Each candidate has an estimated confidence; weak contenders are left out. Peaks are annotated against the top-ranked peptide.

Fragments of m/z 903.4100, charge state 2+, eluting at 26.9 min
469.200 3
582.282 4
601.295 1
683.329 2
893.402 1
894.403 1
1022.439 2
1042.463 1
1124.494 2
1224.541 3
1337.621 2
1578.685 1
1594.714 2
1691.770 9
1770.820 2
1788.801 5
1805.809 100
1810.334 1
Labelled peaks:
| m/z | ion |
|---|---|
| 601.295 | y_5 |
| 893.402 | y_7 +EY |
| 1022.439 | y_8 +E |
| 1224.541 | y_10 +TT |
| 1337.621 | y_11 +I |
| 1594.714 | y_13 +QE |
| 1691.770 | y_14 +P |
| 469.200 | b_4 |
| 582.282 | b_5 +I |
| 683.329 | b_6 +T |
| 1042.463 | b_9 +TEE |
| 894.403 | p-H2O 2+ |
| 1805.809 | p |
Match: NPQEITTEEYGSFYK
P(correct): 99%
Not ruled out: none
Modified residues: none | Formula: C81H116N18O29 | Error: -5.6 ppm | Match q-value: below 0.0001 | Source protein: Histidine kinase/HSP90-like ATPase domain-containing protein (PDIGIT_LOCUS8746, A0A9W4XS87) | Location: 274-288

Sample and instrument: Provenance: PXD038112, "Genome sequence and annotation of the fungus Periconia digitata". Species: Periconia digitata. The sample: strain: Y3 (CNCM I-4278); material: mycelium. For digestion, trypsin was used. What were the spectra measured on? timsTOF Pro.